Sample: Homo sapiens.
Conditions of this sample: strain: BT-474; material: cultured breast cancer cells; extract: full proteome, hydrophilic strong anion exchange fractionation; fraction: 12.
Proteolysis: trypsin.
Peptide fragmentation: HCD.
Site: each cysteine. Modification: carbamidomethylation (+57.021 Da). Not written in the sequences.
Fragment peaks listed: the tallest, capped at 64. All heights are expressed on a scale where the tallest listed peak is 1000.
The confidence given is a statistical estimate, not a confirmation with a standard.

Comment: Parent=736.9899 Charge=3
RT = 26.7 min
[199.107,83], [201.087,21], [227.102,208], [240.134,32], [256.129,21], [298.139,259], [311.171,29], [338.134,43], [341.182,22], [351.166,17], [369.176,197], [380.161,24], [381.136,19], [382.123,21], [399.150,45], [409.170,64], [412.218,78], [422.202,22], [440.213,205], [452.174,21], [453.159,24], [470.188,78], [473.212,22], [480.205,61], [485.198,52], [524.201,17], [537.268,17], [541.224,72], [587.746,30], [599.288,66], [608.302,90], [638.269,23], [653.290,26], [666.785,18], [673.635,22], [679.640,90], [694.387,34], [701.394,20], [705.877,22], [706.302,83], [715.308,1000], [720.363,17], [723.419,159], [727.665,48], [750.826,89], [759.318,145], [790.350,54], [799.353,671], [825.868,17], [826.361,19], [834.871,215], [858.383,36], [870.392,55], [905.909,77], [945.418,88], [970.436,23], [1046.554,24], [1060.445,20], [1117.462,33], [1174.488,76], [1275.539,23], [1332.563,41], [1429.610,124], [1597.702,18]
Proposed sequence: (carb)-EPEAAAPAPGTGGDSVCGETHR
Conf.: 0.99
Monoisotopic mass: 2207.9502 Da
Precursor mass error: -1.0 ppm
Precursor neutral mass: 2207.948 Da
Fragment matches: 599.288 (y5); 759.318 (y6); 380.161 (y6++); 858.383 (y7); 945.418 (y8); 473.212 (y8++); 1060.445 (y9); 1117.462 (y10); 1174.488 (y11); 587.746 (y11++); 1275.539 (y12); 638.269 (y12++); 1332.563 (y13); 666.785 (y13++); 1429.610 (y14); 715.308 (y14++); 750.826 (y15++); 1597.702 (y16); 799.353 (y16++); 834.871 (y17++); 870.392 (y18++); 905.909 (y19++); 970.436 (y20++); 679.640 (y21+++); 399.150 (b3); 470.188 (b4); 541.224 (b5); 706.302 (y14-H2O++); 790.350 (y16-H2O++); 825.868 (y17-H2O++); 826.361 (y17-NH3++); 381.136 (b3-H2O); 452.174 (b4-H2O); 199.107 (int PE-CO); 201.087 (int EA); 227.102 (int PE); 240.134 (int AAP); 256.129 (int PGT); 298.139 (int PEA); 311.171 (int AAAP); 369.176 (int PEAA); 440.213 (int PEAAA); 485.198 (int PGTGGD); 537.268 (int PEAAAP)